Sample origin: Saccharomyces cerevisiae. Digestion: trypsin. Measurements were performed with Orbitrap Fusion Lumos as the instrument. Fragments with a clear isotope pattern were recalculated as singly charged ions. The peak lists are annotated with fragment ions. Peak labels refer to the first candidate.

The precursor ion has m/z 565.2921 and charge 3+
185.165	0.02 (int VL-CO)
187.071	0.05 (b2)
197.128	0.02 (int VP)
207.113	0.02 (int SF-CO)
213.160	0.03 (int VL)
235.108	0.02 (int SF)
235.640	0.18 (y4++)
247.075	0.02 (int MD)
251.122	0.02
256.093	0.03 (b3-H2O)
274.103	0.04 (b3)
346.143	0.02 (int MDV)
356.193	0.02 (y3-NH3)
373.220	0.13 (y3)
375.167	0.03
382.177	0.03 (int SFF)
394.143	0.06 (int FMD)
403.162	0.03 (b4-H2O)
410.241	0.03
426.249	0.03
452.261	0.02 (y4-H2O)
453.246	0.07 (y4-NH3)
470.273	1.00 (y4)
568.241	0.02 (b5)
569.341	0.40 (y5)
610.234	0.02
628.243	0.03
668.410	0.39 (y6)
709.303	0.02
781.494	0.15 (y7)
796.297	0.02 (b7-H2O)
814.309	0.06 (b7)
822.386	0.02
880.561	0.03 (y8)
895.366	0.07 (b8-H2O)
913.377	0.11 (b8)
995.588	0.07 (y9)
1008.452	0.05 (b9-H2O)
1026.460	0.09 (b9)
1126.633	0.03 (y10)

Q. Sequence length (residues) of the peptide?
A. Residue count: 15.

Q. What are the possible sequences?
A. ADSFFMDVLVVPPTR
How sure: firm, 99%

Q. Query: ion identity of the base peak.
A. That peak, m/z 470.273, is y4: the last 4 residues (PPTR), charge 1+.